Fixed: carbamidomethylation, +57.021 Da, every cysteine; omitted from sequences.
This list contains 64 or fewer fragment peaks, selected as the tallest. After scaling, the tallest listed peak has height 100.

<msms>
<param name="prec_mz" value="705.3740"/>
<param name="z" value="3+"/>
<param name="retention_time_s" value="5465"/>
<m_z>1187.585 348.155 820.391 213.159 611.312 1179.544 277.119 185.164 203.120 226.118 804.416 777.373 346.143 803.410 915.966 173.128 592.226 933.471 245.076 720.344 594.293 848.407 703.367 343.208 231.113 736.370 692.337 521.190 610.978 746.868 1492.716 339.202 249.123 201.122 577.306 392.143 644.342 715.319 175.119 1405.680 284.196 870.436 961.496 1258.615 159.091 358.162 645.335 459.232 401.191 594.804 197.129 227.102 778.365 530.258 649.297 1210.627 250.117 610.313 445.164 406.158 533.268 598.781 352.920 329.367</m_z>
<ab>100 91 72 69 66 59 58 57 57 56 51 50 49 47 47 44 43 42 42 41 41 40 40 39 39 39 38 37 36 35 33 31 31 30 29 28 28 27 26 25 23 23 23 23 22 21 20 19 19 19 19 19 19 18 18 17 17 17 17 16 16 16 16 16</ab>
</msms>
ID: VLAPQISFAPEIASEEERK
Est. probability: 99%
Calculated monoisotopic mass: 2113.1055 Da
Precursor mass error: -2.5 ppm
Matched intensity: 34%
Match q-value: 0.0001
Protein's organism: Homo sapiens
Measured neutral mass: 2113.100 Da
Stretches of unproven order: V1-L2, P4-Q5, P10-E11, S14-K19
Fragment ions: {"a2": 185.164, "b2": 213.159, "b3": 284.196, "PQI internal": 339.202, "y10++": 594.293, "y16+++": 610.978, "y16+++ M+1": 611.312, "PQISFA internal": 644.342, "y13++": 746.868, "y6": 777.373, "y14++": 803.410, "y7": 848.407, "y16++": 915.966, "y8": 961.496, "y10": 1187.585, "y11": 1258.615, "y12": 1405.680, "y13": 1492.716}

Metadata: Sample: Homo sapiens. Recorded for this sample: material: retinal pigment epithelium, organelle-enriched fraction; clinical group: early AMD (Minnesota Grading System stage 2). Enzyme used for proteolysis: trypsin. Recorded on Orbitrap Fusion Lumos.